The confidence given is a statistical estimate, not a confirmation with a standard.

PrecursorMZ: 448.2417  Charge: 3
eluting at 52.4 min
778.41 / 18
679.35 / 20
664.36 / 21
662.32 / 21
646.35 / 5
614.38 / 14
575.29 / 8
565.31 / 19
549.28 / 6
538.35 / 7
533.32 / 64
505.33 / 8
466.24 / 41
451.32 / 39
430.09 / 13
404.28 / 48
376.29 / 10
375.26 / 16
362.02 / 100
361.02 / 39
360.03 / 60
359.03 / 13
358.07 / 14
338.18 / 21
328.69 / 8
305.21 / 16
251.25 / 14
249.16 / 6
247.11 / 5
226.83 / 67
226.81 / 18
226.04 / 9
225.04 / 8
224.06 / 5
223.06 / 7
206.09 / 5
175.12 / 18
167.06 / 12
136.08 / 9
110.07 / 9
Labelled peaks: 175.12: y1 | 338.18: y2 | 466.24: y3 | 565.31: y4 | 679.35: y5 | 404.28: b1 | 533.32: b2 | 664.36: b3 | 778.41: b4 | 662.32: y5-NH3 | 646.35: b3-H2O | 376.29: a1 | 505.33: a2 | 136.08: Y immonium | 305.21: whole tag
Rank 1: (tmtpro)-VEMNVQYR
Match probability: 0.99
Elemental formula: C52[13C]7H96N14[15N]2O17S
Calculated monoisotopic mass: 1341.7036 Da
Bonds covered: 7 of 7
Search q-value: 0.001
Residues whose order the peaks leave open: none

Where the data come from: The peptides come from proteins digested with trypsin. Instrument for these spectra: Orbitrap Fusion Lumos.